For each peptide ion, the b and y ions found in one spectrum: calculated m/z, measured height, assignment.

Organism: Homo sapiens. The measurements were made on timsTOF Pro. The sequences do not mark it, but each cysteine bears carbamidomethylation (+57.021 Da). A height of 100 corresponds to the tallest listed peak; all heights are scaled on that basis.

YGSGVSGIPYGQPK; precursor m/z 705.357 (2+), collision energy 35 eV
244.166	44	y2
464.214	35	b5
608.267	56	b7
689.362	100	y6
721.352	32	b8
859.467	44	y8
946.499	58	y9
1045.568	25	y10
1102.589	35	y11
1189.621	22	y12

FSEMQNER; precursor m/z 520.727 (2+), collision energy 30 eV
235.108	17	b2
304.162	23	y2
418.204	30	y3
546.263	28	y4
677.304	100	y5
806.346	47	y6
893.378	50	y7

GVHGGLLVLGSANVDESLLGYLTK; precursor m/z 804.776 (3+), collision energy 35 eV
521.283	81	b6
531.309	58	b12^2
581.329	38	y5
634.367	100	b7
637.864	61	b14^2
676.359	69	y12^2
694.413	41	y6
695.378	56	b15^2
733.436	88	b8
803.415	51	b17^2
807.497	32	y7
840.446	40	y16^2
846.520	58	b9
894.529	67	y8
903.541	31	b10
990.573	37	b11
1023.572	80	y9
1061.610	27	b12
1133.608	35	b23^2
1138.599	90	y10
1175.653	37	b13
1351.710	42	y12

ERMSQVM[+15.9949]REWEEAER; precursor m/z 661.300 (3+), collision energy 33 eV
375.199	34	y3
504.241	100	y4
626.275	45	y9^2
739.829	61	b11^2
739.838	69	y11^2
804.351	66	b12^2
878.386	57	b7
1478.651	22	b11
1478.669	72	y11